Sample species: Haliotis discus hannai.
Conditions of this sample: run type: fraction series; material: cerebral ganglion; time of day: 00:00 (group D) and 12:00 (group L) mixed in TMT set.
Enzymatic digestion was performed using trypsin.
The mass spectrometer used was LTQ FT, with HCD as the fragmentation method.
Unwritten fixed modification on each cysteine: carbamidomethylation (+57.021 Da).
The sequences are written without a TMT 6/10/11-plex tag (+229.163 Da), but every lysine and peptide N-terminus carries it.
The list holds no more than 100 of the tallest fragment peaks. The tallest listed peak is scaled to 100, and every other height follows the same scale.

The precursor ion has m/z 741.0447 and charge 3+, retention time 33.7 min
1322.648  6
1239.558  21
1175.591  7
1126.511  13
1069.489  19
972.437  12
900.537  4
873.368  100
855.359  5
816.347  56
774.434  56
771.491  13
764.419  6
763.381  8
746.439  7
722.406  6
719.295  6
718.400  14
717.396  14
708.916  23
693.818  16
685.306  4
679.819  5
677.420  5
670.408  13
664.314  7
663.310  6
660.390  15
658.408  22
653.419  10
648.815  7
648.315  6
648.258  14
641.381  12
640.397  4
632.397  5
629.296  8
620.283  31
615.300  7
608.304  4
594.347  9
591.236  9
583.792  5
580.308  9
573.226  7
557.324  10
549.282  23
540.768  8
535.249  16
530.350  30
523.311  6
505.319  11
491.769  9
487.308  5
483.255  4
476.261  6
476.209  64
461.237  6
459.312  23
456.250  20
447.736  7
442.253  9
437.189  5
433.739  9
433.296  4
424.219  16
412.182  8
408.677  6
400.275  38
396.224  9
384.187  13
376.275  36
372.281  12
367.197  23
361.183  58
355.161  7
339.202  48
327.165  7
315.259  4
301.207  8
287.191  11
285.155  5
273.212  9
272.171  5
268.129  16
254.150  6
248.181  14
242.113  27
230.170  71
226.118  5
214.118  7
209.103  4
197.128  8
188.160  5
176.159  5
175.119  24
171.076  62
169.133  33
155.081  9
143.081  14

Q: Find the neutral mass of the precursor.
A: 2220.112 Da, the result of (m/z minus 1.00728) times 3.

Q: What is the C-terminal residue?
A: Lysine, i.e. K.

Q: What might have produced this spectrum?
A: GLPYNHAN(deam)CEIQAM(ox)K
Estimated probability: 0.99
Close rivals: nothing close

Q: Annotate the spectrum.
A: y1 +K at 376.275, y2 +M(ox) at 523.311, y3 +A at 594.347, y4 +Q at 722.406, b1 +G at 287.191, b2 +L at 400.275, b4 +PY at 660.390, b5 +N at 774.434, b6^2 +H at 456.250, b7^2 +A at 491.769, b8^2 +N(deam) at 549.282, b9^2 +C at 629.296, b10^2 +E at 693.818, y2-64 at 459.312, y3-64 at 530.350, y4-64 at 658.408, y5-64 at 771.491, y6-64 at 900.537, y8-64 at 1175.591, b6-17^2 at 447.736, b7-17^2 at 483.255, b8-17^2 at 540.768, b10-17^2 at 685.306, a2 at 372.281, a4 at 632.397, a5 at 746.439, whole tag at 230.170

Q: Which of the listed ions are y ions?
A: y1, y2, y3 and y4.